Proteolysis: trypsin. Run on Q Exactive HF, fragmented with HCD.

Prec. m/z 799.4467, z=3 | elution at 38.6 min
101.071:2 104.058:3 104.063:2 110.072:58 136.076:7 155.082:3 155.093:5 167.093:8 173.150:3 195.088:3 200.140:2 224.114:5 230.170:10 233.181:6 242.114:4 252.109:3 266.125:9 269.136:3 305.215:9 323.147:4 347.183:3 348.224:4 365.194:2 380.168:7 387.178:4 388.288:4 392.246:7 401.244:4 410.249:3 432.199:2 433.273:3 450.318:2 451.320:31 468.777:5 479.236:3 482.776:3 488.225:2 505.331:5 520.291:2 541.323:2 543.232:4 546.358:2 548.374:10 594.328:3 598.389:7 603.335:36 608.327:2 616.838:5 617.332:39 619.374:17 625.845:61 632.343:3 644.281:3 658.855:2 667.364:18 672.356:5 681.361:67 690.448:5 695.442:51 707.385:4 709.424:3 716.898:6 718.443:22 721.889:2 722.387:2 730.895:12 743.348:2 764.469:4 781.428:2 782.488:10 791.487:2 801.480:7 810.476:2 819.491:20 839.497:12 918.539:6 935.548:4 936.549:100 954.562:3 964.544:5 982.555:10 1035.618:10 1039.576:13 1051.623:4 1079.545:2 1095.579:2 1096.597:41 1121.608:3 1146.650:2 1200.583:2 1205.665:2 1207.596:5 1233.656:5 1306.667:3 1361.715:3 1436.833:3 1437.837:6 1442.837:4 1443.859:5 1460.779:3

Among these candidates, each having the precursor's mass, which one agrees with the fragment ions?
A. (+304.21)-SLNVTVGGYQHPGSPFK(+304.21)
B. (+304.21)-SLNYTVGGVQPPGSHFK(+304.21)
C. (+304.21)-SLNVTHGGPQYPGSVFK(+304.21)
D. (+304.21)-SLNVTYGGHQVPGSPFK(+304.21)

Answer: D ((+304.21)-SLNVTYGGHQVPGSPFK(+304.21)). How many b and y ions match? 15 for A, 8 for B, 7 for C and 22 for D.

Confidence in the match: confident, 99%
Fragment assignments:
- imm(Q), 101.071
- imm(H), 110.072
- imm(Y), 136.076
- int PG, 155.082
- int GH-CO, 167.093
- int GH, 195.088
- int PGS, 242.114
- int GGH, 252.109
- int HQ, 266.125
- tag ion, 305.215
- int GHQ, 323.147
- y3^2, 348.224
- int HQV, 365.194
- int GGHQ, 380.168
- b1, 392.246
- y1, 451.320
- y6^2, 468.777
- b2, 505.331
- y2, 598.389
- b9-H2O^2, 608.327
- b9^2, 617.332
- b3, 619.374
- b10-H2O^2, 672.356
- b10^2, 681.361
- a4, 690.448
- y3, 695.442
- b4, 718.443
- b11-H2O^2, 721.889
- b11-NH3^2, 722.387
- b11^2, 730.895
- y4-H2O, 764.469
- b5-H2O, 801.480
- b5, 819.491
- y5, 839.497
- y6-H2O, 918.539
- y6, 936.549
- a6, 954.562
- b6-H2O, 964.544
- b6, 982.555
- y7, 1035.618
- b7, 1039.576
- b8, 1096.597
- y8-NH3, 1146.650
- a9, 1205.665
- b9, 1233.656
- b10, 1361.715
- b11, 1460.779